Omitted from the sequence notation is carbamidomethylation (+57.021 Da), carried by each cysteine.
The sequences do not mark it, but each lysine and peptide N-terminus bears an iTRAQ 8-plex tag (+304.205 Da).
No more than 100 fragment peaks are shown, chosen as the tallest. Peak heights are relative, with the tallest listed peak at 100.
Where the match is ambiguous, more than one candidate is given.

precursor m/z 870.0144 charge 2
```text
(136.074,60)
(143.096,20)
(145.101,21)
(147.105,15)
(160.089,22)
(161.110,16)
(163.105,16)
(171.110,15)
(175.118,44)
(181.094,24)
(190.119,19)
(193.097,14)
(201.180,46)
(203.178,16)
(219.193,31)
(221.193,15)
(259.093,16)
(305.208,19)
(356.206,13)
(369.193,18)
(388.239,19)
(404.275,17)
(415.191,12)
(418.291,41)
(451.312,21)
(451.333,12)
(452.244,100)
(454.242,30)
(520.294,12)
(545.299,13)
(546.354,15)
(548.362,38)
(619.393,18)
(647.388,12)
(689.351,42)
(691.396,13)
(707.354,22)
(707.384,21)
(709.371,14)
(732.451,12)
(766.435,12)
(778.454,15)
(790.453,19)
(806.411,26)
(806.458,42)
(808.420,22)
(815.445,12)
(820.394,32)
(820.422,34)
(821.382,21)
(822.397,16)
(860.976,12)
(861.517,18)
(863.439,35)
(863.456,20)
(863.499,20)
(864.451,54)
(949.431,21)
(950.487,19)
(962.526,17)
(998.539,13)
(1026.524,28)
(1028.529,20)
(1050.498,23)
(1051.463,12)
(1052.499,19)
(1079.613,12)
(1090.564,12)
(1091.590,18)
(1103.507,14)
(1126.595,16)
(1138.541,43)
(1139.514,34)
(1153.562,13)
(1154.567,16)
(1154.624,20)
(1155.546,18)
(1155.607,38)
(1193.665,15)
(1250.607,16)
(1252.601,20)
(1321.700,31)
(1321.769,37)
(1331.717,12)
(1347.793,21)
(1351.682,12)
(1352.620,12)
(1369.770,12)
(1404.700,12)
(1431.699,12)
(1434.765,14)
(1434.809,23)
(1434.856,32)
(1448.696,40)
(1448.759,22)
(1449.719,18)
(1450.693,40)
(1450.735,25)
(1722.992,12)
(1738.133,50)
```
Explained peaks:
175.118	y1 +R
1079.613	y9
1193.665	y10 +N
1321.700	y11 +Q
418.291	b1 +I
546.354	b2 +Q
1434.809	b10-NH3
861.517	precursor-NH3++
305.208	whole tag
Possible sequences:
1) IQNLNSLQHVLR (0.90)
PTMs: only the fixed ones | Chemical formula: C69[13C]7H131N24[15N]O21 | Error: -0.8 ppm | Intensity explained: 10% | Bond coverage: 4 of 11 | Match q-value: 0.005 | Order taken from the database: L4-L11

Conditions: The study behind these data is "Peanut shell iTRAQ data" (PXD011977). Species: Arachis hypogaea. Sample conditions: run type: fraction series; material: shell; extract: high-pH reversed-phase peptide fraction; itraq channels: mixed treatment conditions. For digestion, trypsin was used. Data acquired on TripleTOF 5600.